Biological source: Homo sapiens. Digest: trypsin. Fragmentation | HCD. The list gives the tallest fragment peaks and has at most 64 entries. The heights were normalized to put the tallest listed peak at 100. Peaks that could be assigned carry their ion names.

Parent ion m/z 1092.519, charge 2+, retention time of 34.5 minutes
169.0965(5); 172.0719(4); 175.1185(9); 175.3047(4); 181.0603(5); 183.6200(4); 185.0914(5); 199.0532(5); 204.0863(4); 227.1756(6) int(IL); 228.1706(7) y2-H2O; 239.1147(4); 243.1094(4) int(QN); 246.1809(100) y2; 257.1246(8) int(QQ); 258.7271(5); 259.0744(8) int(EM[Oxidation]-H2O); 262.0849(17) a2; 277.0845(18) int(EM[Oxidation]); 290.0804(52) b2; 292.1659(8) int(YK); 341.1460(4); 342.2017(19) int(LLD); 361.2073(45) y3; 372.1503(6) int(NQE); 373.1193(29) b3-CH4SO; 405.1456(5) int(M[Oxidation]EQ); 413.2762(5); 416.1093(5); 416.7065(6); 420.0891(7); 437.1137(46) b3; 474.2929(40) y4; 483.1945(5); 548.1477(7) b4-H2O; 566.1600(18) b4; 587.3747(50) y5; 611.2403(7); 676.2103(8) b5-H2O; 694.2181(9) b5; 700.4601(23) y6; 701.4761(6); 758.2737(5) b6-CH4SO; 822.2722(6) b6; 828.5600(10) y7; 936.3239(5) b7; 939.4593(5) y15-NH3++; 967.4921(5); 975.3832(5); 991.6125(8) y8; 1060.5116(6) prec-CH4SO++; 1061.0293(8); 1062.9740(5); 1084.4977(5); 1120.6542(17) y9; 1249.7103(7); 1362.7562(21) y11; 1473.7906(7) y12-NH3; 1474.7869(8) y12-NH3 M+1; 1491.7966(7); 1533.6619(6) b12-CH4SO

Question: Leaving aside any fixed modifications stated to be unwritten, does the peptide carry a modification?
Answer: Yes, modified as follows: carbamidomethylation on C1 and oxidation on M3.

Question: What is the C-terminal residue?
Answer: K, lysine.

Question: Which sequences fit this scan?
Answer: C[Carbamidomethyl]EM[Oxidation]EQQNQEYKILLDVK
Match confidence: 0.99